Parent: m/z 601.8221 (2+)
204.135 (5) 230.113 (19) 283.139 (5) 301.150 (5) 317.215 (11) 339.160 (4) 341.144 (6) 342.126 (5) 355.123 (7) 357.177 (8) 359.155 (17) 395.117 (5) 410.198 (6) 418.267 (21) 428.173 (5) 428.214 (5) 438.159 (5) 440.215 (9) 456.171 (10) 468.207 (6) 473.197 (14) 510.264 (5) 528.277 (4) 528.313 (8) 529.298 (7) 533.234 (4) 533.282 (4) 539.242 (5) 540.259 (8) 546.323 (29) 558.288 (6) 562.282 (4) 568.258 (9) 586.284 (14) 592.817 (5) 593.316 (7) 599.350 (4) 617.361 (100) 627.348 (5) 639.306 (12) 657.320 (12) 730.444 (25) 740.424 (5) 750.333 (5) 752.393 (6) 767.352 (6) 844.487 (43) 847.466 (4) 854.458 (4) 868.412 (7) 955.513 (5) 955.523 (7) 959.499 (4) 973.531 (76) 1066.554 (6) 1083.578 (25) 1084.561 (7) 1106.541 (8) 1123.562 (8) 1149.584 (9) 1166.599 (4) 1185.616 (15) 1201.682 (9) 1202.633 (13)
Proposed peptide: TQENIAQTIGK
Assignment confidence: 99%
Alternative assignments: n/a
Modifications: none | Formula: C50H87N15O19 | Precursor mass error: -0.5 ppm | Intensity explained: 73% | Cleavages seen: 8 of 10 | Source protein: Chromosome-partitioning protein ParB (parB, B8GW30) | Residues: 161-171 | Protein's organism: Caulobacter vibrioides | Observed mass: 1201.630 Da | Order not shown by the fragments: T1-Q2, G10-K11
Fragment assignments: {"y(2)": 204.135, "b(2)": 230.113, "int AQT-H2O": 283.139, "int AQT": 301.150, "y(3)": 317.215, "b(3)-H2O": 341.144, "b(3)-NH3": 342.126, "int ENI": 357.177, "b(3)": 359.155, "y(4)": 418.267, "int ENIA": 428.214, "b(4)-NH3": 456.171, "b(4)": 473.197, "y(5)-H2O": 528.313, "y(5)-NH3": 529.298, "y(5)": 546.323, "a(5)": 558.288, "b(5)": 586.284, "precursor-H2O 2+": 592.817, "precursor-H2O 2+ iso1": 593.316, "y(6)-H2O": 599.350, "y(6)": 617.361, "b(6)-H2O": 639.306, "b(6)": 657.320, "y(7)": 730.444, "y(8)": 844.487, "b(8)-H2O": 868.412, "y(9)-H2O": 955.523, "y(9)": 973.531, "y(10)-H2O": 1083.578, "y(10)-NH3": 1084.561, "precursor": 1202.633}

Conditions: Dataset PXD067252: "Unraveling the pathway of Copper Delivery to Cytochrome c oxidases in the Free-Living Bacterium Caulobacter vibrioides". Species of origin: Caulobacter vibrioides NA1000. Recorded for this sample: strain: NA1000; material: whole cells. The protease used was trypsin. Mass spectrometer used: timsTOF Pro.